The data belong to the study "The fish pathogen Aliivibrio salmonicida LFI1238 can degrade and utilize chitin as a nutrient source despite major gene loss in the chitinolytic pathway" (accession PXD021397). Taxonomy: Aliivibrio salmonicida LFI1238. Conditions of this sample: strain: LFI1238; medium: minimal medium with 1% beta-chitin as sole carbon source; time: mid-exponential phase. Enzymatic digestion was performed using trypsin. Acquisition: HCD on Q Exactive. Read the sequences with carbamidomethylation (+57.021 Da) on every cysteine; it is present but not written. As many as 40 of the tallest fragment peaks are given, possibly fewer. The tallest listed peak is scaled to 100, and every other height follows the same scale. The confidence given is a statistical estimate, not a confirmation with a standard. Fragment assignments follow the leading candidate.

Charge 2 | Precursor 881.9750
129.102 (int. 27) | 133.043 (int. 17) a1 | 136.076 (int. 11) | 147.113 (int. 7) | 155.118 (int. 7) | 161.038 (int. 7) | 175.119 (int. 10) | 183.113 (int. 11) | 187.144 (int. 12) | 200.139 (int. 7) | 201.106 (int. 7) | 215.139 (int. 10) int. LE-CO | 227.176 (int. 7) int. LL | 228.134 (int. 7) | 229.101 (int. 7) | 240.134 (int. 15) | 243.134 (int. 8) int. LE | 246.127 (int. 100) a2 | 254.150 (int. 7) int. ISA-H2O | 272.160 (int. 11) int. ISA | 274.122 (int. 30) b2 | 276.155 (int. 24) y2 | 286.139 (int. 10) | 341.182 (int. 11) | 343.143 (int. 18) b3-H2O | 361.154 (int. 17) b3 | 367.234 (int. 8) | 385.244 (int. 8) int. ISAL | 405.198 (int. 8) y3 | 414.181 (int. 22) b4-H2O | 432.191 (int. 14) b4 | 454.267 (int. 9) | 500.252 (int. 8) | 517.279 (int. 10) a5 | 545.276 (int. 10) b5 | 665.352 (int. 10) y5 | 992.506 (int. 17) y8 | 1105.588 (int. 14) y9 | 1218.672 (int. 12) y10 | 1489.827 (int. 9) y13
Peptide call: CISALLLAQQFLEKE, 99%
Modifications: only the fixed ones
Molecular formula: C79H131N19O24S
Theoretical neutral mass: 1761.9335 Da
Matched intensity: 68%
Bond coverage: 9 of 14
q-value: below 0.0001
Taxon: Aliivibrio salmonicida
Precursor neutral mass: 1761.935 Da